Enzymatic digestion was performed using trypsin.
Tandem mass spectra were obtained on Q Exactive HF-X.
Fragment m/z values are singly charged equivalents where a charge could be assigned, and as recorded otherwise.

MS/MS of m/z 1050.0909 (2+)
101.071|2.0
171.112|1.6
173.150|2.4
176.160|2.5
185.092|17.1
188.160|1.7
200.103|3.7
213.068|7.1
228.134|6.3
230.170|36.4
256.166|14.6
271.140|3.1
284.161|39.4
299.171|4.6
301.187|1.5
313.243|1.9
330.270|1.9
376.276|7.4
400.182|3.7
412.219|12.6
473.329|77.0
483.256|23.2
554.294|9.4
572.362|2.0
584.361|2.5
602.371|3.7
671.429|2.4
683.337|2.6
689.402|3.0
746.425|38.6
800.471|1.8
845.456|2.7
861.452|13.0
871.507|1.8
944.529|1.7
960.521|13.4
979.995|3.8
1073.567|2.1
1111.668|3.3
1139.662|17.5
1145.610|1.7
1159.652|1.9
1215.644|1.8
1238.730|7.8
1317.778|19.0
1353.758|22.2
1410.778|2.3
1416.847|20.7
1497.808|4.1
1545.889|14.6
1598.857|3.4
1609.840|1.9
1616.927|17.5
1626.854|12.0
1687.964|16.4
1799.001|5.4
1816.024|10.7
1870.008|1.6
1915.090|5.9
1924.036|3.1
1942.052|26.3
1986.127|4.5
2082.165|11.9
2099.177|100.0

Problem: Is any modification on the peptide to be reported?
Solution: Yes. Modification entry: acetylation on the N-terminus, a TMT 6/10/11-plex tag on K9 and a TMT 6/10/11-plex tag on K16.

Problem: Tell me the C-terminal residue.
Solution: Residue: lysine (K).

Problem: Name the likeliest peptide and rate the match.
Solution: (ac)-AAVQAAEVK(tmt)VDGSEPK(tmt)
Conf.: very strong

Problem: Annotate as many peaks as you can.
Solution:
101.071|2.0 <imm Q>
171.112|1.6 <AV internal>
173.150|2.4 <?>
176.160|2.5 <?>
185.092|17.1 <b(2)>
188.160|1.7 <?>
200.103|3.7 <QA internal>
213.068|7.1 <?>
228.134|6.3 <VQ internal>
230.170|36.4 <tag ion>
256.166|14.6 <a(3)>
271.140|3.1 <QAA internal>
284.161|39.4 <b(3)>
299.171|4.6 <AVQ internal>
301.187|1.5 <?>
313.243|1.9 <?>
330.270|1.9 <?>
376.276|7.4 <y(1)>
400.182|3.7 <QAAE internal>
412.219|12.6 <b(4)>
473.329|77.0 <y(2)>
483.256|23.2 <b(5)>
554.294|9.4 <b(6)>
572.362|2.0 <K(tmt)VD internal>
584.361|2.5 <y(3)-H2O>
602.371|3.7 <y(3)>
671.429|2.4 <VK(tmt)VD internal>
683.337|2.6 <b(7)>
689.402|3.0 <y(4)>
746.425|38.6 <y(5)>
800.471|1.8 <?>
845.456|2.7 <?>
861.452|13.0 <y(6)>
871.507|1.8 <?>
944.529|1.7 <?>
960.521|13.4 <y(7)>
979.995|3.8 <?>
1073.567|2.1 <?>
1111.668|3.3 <a(9)>
1139.662|17.5 <b(9)>
1145.610|1.7 <?>
1159.652|1.9 <?>
1215.644|1.8 <?>
1238.730|7.8 <b(10)>
1317.778|19.0 <y(8)>
1353.758|22.2 <b(11)>
1410.778|2.3 <b(12)>
1416.847|20.7 <y(9)>
1497.808|4.1 <b(13)>
1545.889|14.6 <y(10)>
1598.857|3.4 <a(14)>
1609.840|1.9 <b(14)-NH3>
1616.927|17.5 <y(11)>
1626.854|12.0 <b(14)>
1687.964|16.4 <y(12)>
1799.001|5.4 <y(13)-NH3>
1816.024|10.7 <y(13)>
1870.008|1.6 <?>
1915.090|5.9 <y(14)>
1924.036|3.1 <?>
1942.052|26.3 <?>
1986.127|4.5 <y(15)>
2082.165|11.9 <?>
2099.177|100.0 <prec>

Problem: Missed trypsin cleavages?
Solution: 1, C-terminal to K9.